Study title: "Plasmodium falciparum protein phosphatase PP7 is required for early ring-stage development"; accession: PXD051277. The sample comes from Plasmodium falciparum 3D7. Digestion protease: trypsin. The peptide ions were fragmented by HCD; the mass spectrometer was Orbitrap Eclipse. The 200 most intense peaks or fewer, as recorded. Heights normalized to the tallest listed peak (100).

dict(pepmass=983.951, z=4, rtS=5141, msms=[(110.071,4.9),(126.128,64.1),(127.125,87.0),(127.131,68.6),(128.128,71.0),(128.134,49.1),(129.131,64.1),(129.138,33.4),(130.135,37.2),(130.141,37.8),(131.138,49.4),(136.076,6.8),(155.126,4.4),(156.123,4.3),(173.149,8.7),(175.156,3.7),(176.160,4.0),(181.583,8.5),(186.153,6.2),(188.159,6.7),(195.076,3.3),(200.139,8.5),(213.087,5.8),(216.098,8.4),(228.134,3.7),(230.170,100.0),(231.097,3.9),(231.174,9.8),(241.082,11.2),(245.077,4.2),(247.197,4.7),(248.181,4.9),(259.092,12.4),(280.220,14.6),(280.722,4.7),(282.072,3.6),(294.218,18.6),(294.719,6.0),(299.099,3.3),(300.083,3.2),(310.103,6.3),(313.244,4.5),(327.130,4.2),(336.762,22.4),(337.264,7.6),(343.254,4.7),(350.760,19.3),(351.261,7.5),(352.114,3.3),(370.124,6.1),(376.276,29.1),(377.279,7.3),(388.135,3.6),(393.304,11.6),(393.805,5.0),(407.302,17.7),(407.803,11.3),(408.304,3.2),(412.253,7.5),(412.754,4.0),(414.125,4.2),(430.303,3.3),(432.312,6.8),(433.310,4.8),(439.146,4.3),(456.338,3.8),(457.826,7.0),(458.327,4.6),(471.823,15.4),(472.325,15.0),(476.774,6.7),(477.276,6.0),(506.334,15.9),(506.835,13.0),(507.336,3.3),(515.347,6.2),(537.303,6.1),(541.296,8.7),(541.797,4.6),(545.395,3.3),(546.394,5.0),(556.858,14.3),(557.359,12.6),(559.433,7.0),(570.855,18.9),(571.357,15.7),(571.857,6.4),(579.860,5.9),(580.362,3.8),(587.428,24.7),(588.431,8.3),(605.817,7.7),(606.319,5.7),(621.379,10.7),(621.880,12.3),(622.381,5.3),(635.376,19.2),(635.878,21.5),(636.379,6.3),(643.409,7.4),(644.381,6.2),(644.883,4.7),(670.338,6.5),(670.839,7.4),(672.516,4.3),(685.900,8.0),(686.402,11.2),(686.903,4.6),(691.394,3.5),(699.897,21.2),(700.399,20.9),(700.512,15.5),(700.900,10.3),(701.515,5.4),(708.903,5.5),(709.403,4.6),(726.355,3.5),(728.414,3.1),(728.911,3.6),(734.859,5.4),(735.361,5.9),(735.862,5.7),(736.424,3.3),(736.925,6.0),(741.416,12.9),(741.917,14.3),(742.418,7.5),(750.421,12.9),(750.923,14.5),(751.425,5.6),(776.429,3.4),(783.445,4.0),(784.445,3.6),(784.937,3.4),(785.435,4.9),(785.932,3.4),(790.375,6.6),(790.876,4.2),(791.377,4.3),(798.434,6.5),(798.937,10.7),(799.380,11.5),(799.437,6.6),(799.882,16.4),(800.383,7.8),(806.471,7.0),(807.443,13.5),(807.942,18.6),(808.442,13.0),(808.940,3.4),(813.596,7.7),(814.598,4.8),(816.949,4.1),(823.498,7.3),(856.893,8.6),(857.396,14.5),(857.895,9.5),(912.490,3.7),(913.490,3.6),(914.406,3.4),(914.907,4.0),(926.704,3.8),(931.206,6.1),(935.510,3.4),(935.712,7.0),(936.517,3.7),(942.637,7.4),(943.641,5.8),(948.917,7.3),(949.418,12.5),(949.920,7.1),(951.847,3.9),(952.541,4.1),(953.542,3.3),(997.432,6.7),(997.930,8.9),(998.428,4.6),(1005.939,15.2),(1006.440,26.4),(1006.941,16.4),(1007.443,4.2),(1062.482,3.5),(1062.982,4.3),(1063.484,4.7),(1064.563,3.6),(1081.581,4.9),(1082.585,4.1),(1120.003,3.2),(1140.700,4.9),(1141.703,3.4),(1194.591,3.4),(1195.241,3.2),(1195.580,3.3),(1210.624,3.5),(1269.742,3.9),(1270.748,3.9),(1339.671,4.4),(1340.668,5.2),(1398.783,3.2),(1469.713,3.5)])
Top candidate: (+229.16)-K(+229.16)IIES(+79.97)EEETNINS(+79.97)DDEEEEEEYQRK(+229.16)
Chance of being right: 0.90
Alternatives: (+229.16)-K(+229.16)IIESEEET(+79.97)NINS(+79.97)DDEEEEEEYQRK(+229.16), 0.10
Modified residues: a TMT 6/10/11-plex tag on the N-terminus, a TMT 6/10/11-plex tag on K1, phosphorylation on S5, phosphorylation on S13 and a TMT 6/10/11-plex tag on K25
Molecular formula: C150[13C]12H259N36[15N]3O69P2
Calculated monoisotopic mass: 3931.7746 Da
Matched intensity: 76%
Bonds covered: 14 of 24
Source protein: Histone chaperone domain-containing protein (PF3D7_1140200, Q8IHW3)
Measured neutral mass: 3931.775 Da
Residues whose order the peaks leave open: S5-S13, Y22-R24
Interpreted peaks (best match): 126.128 [reporter], 127.125 [reporter], 127.131 [reporter], 128.128 [reporter], 128.134 [reporter], 129.131 [reporter], 129.138 [reporter], 130.135 [reporter], 130.141 [reporter], 131.138 [reporter], 136.076 [imm(Y)], 200.139 [int(NI-CO)], 213.087 [int(ET-H2O)], 216.098 [int(TN)], 228.134 [int(NI)], 230.170 [intact tag], 231.097 [int(ET)], 231.174 [intact tag isotope], 241.082 [int(EE-H2O)], 245.077 [int(DE)], 259.092 [int(EE)], 294.218 [b1²⁺], 294.719 [b1²⁺ isotope], 350.760 [b2²⁺], 351.261 [b2²⁺ isotope], 370.124 [int(EEE-H2O)], 376.276 [y1], 377.279 [y1 isotope], 388.135 [int(EEE)], 407.302 [b3²⁺], 407.803 [b3²⁺ isotope], 408.304 [b3²⁺ 2nd isotope], 412.253 [y4²⁺], 412.754 [y4²⁺ isotope], 471.823 [b4²⁺], 472.325 [b4²⁺ isotope], 476.774 [y5²⁺], 477.276 [y5²⁺ isotope], 506.334 [b5-H3PO4²⁺], 506.835 [b5-H3PO4²⁺ isotope], 507.336 [b5-H3PO4²⁺ 2nd isotope], 515.347 [y2-NH3], 541.296 [y6²⁺], 541.797 [y6²⁺ isotope], 559.433 [a1], 570.855 [b6-H3PO4²⁺], 571.357 [b6-H3PO4²⁺ isotope], 571.857 [b6-H3PO4²⁺ 2nd isotope], 587.428 [b1], 588.431 [b1 isotope], 605.817 [y7²⁺], 606.319 [y7²⁺ isotope], 635.376 [b7-H3PO4²⁺], 635.878 [b7-H3PO4²⁺ isotope], 636.379 [b7-H3PO4²⁺ 2nd isotope], 643.409 [y3-NH3], 670.338 [y8²⁺], 670.839 [y8²⁺ isotope], 672.516 [a2], 699.897 [b8-H3PO4²⁺], 700.399 [b8-H3PO4²⁺ isotope], 700.512 [b2], 700.900 [b8-H3PO4²⁺ 2nd isotope], 701.515 [b2 isotope], 734.859 [y9²⁺], 735.361 [y9²⁺ isotope], 735.862 [y9²⁺ 2nd isotope], 750.421 [b9-H3PO4²⁺], 750.923 [b9-H3PO4²⁺ isotope], 751.425 [b9-H3PO4²⁺ 2nd isotope], 790.375 [y10-H2O²⁺], 790.876 [y10-H2O²⁺ isotope], 791.377 [y10-H2O²⁺ 2nd isotope], 799.380 [y10²⁺], 799.882 [y10²⁺ isotope], 800.383 [y10²⁺ 2nd isotope], 806.471 [y4-NH3], 807.443 [b10-H3PO4²⁺], 807.942 [b10-H3PO4²⁺ isotope], 808.442 [b10-H3PO4²⁺ 2nd isotope], 808.940 [b10-H3PO4²⁺ 3rd isotope], 813.596 [b3], 814.598 [b3 isotope], 823.498 [y4], 856.893 [y11²⁺], 857.396 [y11²⁺ isotope], 857.895 [y11²⁺ 2nd isotope], 914.406 [y12²⁺], 914.907 [y12²⁺ isotope], 935.510 [y5-NH3], 936.517 [y5-NH3 isotope], 942.637 [b4], 943.641 [b4 isotope], 948.917 [y13-H3PO4²⁺], 949.418 [y13-H3PO4²⁺ isotope], 949.920 [y13-H3PO4²⁺ 2nd isotope], 952.541 [y5], 953.542 [y5 isotope], 1005.939 [y14-H3PO4²⁺], 1006.440 [y14-H3PO4²⁺ isotope], 1006.941 [y14-H3PO4²⁺ 2nd isotope], 1007.443 [y14-H3PO4²⁺ 3rd isotope], 1062.482 [y15-H3PO4²⁺], 1062.982 [y15-H3PO4²⁺ isotope], 1063.484 [y15-H3PO4²⁺ 2nd isotope], 1064.563 [y6-NH3], 1081.581 [y6], 1082.585 [y6 isotope], 1140.700 [b6-H3PO4], 1141.703 [b6-H3PO4 isotope], 1210.624 [y7], 1269.742 [b7-H3PO4], 1270.748 [b7-H3PO4 isotope], 1339.671 [y8], 1340.668 [y8 isotope], 1398.783 [b8-H3PO4]